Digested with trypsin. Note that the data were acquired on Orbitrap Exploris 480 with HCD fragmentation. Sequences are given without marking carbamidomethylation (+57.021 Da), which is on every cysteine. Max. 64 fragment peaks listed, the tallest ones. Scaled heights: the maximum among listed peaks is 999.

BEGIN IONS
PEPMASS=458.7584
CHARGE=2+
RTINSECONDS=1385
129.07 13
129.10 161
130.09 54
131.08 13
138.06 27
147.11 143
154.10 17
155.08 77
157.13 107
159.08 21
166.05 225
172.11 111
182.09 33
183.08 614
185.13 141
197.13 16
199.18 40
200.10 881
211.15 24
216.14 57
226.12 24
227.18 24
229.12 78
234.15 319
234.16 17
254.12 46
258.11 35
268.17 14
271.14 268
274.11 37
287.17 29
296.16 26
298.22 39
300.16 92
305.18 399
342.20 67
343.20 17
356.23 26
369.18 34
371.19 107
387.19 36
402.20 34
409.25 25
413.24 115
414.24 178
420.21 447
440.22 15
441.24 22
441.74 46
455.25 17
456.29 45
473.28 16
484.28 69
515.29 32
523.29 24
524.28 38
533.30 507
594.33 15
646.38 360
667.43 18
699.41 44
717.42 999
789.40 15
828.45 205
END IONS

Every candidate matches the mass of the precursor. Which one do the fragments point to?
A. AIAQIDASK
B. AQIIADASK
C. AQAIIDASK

The answer is C.

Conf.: 99%
Matched peaks: y7 (717.42) | b2 (200.10) | b2-NH3 (183.08) | y5 (533.30) | y4 (420.21) | y3 (305.18) | y6 (646.38) | y2 (234.15) | b3 (271.14) | y8-NH3 (828.45) | y8-H2O 2+ (414.24) | y1-H2O (129.10) | y1 (147.11) | internal AI (185.13) | internal AIID (413.24) | a2 (172.11) | internal AI-CO (157.13) | internal IDA (300.16) | internal ID (229.12) | internal IID (342.20) | y2-H2O (216.14) | y1-NH3 (130.09) | b3-NH3 (254.12) | y7-H2O (699.41) | internal II-CO (199.18) | internal AII (298.22) | internal DAS (274.11) | internal IDAS (387.19) | y4-H2O (402.20) | b2-H2O (182.09) | y5-H2O (515.29) | y3-H2O (287.17) | internal II (227.18) | internal AS (159.08) | b6-H2O (594.33) | internal AS-CO (131.08)